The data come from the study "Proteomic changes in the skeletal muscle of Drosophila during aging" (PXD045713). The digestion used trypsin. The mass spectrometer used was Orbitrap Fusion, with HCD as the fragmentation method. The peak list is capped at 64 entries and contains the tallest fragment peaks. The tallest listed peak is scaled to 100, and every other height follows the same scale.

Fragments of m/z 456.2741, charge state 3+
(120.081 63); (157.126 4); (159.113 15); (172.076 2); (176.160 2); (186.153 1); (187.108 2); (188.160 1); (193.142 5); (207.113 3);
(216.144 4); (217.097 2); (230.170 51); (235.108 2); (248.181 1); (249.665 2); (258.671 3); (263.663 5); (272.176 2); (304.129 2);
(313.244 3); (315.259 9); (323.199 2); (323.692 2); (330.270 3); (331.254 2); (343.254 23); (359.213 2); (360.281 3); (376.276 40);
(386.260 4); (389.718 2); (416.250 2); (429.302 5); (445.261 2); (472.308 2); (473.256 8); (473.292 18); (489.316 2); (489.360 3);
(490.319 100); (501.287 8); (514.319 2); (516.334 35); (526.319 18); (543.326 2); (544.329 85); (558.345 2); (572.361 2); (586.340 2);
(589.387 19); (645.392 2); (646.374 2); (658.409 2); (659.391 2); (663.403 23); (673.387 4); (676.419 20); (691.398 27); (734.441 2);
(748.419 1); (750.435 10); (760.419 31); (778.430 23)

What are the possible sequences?
1. [TMT6plex]-LNSFSVNK[TMT6plex] [confident, 99%]

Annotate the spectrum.
120.081: immonium F
159.113: int SV-CO
187.108: int SV
207.113: int SF-CO
217.097: int SF-H2O
230.170: intact tag
235.108: int SF
315.259: a1
343.254: b1
376.276: y1
429.302: a2
472.308: y2-H2O
473.292: y2-NH3
490.319: y2
516.334: a3
526.319: b3-H2O
544.329: b3
572.361: y3-NH3
589.387: y3
658.409: y4-H2O
659.391: y4-NH3
663.403: a4
673.387: b4-H2O
676.419: y4
691.398: b4
750.435: a5
760.419: b5-H2O
778.430: b5

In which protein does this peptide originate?
Calcium-transporting ATPase sarcoplasmic/endoplasmic reticulum type (SERCA, P22700), residues 452 to 459.

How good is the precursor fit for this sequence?
The theoretical value, m/z 456.2747, yields a relative error of -1.3 ppm.

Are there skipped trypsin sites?
Missed cleavages: none.